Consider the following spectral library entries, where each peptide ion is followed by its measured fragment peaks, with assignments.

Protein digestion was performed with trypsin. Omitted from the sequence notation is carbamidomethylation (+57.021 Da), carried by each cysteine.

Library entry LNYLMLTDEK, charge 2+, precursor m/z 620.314
84.088, 23
86.103, 100
104.060, 13
110.079, 22
120.089, 36
129.107, 31
130.068, 10
136.081, 38
147.116, 11 "y1"
147.125, 10
159.096, 11
169.140, 22
172.123, 10
183.118, 49
187.152, 13
194.088, 18
197.141, 10
201.131, 11
211.112, 33 "b2-NH3"
215.144, 21
217.081, 11
217.142, 44
225.112, 10
228.133, 26 "b2"
228.143, 51
240.135, 18
240.150, 11
245.080, 15
245.135, 28
249.165, 34
250.123, 25
258.148, 51 "y2-H2O"
258.161, 18
276.159, 45 "y2"
276.177, 15
278.114, 11
278.127, 14
312.159, 13
328.184, 11
329.147, 10
330.173, 14
346.176, 38 "internal-MLT"
346.195, 14
374.168, 14 "b3-NH3"
374.183, 11
391.173, 17 "y3"
391.198, 70 "b3"
408.183, 15
450.280, 13
459.266, 21 "internal-LMLT"
492.222, 45 "y4"
522.243, 10 "internal-NYLM"
562.279, 12
569.287, 10
587.296, 14 "y5-H2O"
590.244, 13
605.305, 23 "y5"
718.334, 14 "y6-H2O"
736.326, 18
736.362, 21 "y6"
849.439, 14 "b7"
1012.459, 11
1012.496, 19 "y8"
1126.526, 13 "y9"
Match confidence: high, 99%